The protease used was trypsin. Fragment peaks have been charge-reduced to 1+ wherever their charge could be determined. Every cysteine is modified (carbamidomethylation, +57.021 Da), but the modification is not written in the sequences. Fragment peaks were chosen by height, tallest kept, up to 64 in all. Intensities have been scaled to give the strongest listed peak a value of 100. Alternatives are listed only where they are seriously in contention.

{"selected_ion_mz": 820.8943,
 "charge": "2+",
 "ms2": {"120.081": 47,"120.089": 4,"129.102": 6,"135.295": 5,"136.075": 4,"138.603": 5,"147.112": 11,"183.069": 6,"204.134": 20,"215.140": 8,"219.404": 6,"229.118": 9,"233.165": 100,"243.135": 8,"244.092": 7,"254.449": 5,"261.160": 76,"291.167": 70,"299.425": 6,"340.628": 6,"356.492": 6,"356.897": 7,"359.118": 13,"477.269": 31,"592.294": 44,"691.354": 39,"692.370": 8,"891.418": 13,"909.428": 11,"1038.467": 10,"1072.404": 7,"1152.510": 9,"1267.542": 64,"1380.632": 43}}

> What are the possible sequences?
LFIDNEW(diox)VDSVSGK 90%

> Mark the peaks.
233.165 a2, 261.160 b2, 291.167 y3, 1267.542 y11, 120.081 imm F, 592.294 y6, 1380.632 y12, 691.354 y7, 477.269 y5, 204.134 y2, 891.418 y8-H2O, 359.118 int(DNE), 147.112 y1, 909.428 y8, 1038.467 y9, 1152.510 y10, 229.118 int(ID), 244.092 int(NE), 129.102 y1-H2O

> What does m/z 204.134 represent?
The ion y2 accounts for m/z 204.134: the last 2 residues (GK), charge 1+.

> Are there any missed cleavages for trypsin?
Zero.

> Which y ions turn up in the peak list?
y1, y2, y3, y5, y6, y7, y8, y9, y10, y11 and y12.

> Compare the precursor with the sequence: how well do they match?
Calculated m/z 820.8938 implies an error of +0.7 ppm.